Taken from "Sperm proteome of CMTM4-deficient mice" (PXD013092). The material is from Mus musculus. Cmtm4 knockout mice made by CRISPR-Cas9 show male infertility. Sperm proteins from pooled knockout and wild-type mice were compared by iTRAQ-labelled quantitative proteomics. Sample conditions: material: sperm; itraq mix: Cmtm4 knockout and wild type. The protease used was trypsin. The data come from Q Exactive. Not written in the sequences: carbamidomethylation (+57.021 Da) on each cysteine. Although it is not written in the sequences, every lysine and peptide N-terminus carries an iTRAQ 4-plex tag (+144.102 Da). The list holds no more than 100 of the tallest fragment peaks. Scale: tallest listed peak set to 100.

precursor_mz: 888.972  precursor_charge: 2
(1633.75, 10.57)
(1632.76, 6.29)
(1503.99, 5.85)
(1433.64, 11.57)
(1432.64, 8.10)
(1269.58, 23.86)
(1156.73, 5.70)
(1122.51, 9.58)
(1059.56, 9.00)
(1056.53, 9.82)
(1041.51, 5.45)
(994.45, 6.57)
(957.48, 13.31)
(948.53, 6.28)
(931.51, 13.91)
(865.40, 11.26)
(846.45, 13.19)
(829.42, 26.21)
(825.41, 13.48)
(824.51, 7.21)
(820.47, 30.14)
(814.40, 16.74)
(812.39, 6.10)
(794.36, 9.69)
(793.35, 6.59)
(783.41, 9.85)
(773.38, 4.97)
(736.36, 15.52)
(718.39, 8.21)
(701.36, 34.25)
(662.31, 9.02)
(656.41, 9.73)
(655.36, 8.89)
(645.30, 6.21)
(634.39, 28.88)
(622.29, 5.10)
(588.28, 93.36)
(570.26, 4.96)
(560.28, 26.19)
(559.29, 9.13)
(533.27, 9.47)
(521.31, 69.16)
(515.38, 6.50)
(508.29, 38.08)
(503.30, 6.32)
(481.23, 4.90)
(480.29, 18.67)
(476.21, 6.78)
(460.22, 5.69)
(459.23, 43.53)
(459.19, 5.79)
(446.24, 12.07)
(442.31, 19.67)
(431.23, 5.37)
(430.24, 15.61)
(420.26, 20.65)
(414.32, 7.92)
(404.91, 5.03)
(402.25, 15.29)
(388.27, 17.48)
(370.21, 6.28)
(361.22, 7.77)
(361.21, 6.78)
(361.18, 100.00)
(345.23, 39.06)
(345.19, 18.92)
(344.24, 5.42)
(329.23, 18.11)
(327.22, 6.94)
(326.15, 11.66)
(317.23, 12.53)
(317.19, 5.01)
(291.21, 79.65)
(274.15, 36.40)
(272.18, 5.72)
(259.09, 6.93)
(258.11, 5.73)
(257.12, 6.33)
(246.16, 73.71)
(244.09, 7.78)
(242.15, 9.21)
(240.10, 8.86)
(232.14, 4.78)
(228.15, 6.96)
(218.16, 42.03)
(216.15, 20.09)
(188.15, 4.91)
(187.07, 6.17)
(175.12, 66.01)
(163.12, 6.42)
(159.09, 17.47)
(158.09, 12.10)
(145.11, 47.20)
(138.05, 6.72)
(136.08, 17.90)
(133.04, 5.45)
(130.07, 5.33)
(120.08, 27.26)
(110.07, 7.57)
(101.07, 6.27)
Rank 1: EANELQQWITEK
Conf.: 99%
Other contenders: n/a
PTMs: only the fixed ones | Monoisotopic mass: 1775.9297 Da | Backbone bonds with an ion: 11 of 11 | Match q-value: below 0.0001 | Source protein: Spectrin alpha chain, non-erythrocytic 1 (Sptan1, P16546) | Position in protein: 1099-1110 | Organism: Mus musculus | Precursor neutral mass: 1775.929 Da
Marked peaks: 588.28 b4, 291.21 y1, 246.16 a1, 521.31 y3, 145.11 intact tag, 459.23 b3, 274.15 b1, 701.36 b5, 820.47 y5, 634.39 y4, 829.42 b6, 560.28 a4, 420.26 y2, 345.19 b2, 159.09 imm W, 402.25 y2-H2O, 931.51 y6-NH3, 957.48 b7, 1059.56 y7-NH3, 503.30 y3-H2O, 948.53 y6, 370.21 int(LQQ), 101.07 imm Q, 812.39 b6-NH3, 431.23 a3, 317.19 a2, 570.26 b4-H2O